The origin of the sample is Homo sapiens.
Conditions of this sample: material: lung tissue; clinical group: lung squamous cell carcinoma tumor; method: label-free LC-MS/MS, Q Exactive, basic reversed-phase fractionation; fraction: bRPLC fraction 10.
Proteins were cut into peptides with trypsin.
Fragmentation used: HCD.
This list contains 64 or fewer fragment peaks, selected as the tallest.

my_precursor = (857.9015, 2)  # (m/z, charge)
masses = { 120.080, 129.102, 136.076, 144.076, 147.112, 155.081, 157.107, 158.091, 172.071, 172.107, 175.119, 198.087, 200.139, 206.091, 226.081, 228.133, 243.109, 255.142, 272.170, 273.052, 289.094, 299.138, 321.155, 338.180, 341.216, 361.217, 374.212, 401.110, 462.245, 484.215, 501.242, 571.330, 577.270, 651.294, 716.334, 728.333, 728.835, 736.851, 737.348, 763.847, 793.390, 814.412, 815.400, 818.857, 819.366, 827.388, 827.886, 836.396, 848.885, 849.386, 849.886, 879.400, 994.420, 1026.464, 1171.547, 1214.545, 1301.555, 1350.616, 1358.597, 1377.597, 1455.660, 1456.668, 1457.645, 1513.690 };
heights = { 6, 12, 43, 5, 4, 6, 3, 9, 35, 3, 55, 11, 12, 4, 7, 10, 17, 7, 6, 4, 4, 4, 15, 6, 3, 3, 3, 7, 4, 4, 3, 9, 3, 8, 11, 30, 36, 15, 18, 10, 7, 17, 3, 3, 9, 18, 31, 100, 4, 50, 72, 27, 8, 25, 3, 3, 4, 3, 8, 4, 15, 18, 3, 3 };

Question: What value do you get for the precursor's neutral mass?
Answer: A neutral mass of 1713.788 Da follows from (m/z − 1.00728) × 2.

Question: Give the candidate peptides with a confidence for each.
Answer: (+43.01)-QAPGPARDYSQYYR
Probability correct: 0.99

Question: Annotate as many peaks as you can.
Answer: 175.119 y1, 338.180 y2, 501.242 y3, 716.334 y5, 879.400 y6, 994.420 y7, 736.851 y12++, 172.071 b1, 243.109 b2, 836.396 b8, 1214.545 b11, 1377.597 b12, 157.107 y1-H2O, 158.091 y1-NH3, 321.155 y2-NH3, 484.215 y3-NH3, 651.294 y10-NH3++, 1358.597 y11-NH3, 1455.660 y12-NH3, 728.333 y12-NH3++, 763.847 y13-NH3++, 226.081 b2-NH3, 819.366 b8-NH3, 144.076 a1, 848.885 prec-H2O++, 849.386 prec-NH3++, 155.081 PG internal, 136.076 immonium Y, 728.835 y12-NH3++ M+1, 737.348 y12++ M+1, 849.886 prec-NH3++ M+1, 1456.668 y12-NH3 M+1

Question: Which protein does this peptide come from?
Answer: Keratin, type I cytoskeletal 17 (KRT17, Q04695), residues 123 to 136.

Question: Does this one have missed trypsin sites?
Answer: n = 1; after R7.